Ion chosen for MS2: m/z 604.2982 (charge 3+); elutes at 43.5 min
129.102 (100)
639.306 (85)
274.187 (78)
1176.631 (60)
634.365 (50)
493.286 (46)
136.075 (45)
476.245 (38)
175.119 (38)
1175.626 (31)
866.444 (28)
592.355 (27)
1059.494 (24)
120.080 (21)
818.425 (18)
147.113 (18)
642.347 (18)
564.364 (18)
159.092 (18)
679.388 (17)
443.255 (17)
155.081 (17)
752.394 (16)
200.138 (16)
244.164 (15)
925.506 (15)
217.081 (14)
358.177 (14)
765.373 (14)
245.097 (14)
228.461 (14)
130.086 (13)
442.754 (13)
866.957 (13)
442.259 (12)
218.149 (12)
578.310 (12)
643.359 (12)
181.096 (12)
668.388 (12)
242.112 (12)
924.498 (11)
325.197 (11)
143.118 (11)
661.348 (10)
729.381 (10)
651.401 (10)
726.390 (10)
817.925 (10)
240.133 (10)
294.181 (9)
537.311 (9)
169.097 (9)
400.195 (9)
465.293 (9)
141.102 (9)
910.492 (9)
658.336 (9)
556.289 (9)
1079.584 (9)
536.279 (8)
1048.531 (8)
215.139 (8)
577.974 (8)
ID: AKEISEASENIYSDVR
Confidence: 99%
Theoretical neutral mass: 1809.8745 Da
Error: -0.9 ppm
Matched intensity: 32%
Bonds covered: 10 of 15
Neutral mass: 1809.873 Da
Stretches of unproven order: A1-K2, E3-I4, S5-E6, S8-E9, S13-D14
Ion assignments: {"immonium Y": 136.075, "y1": 175.119, "b2": 200.138, "y2": 274.187, "b8-NH3^2": 400.195, "b4": 442.259, "y4": 476.245, "y5": 639.306, "b6": 658.336, "b7": 729.381, "y6": 752.394, "y7": 866.444, "b10": 1059.494}
Further peaks fit a co-eluting peptide: RPAPAVSPGSWKPGPPGSPRPWK, 4+, precursor 603.08. Ions: y1 147.113, b3 325.197, b5 493.286, b6 592.355, b7 679.388, y8 924.498, y11 1175.626

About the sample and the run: The sample under study is from Homo sapiens. Peptides were generated by digestion with trypsin. The measurements used Orbitrap Exploris 480 as the mass spectrometer and HCD for fragmentation.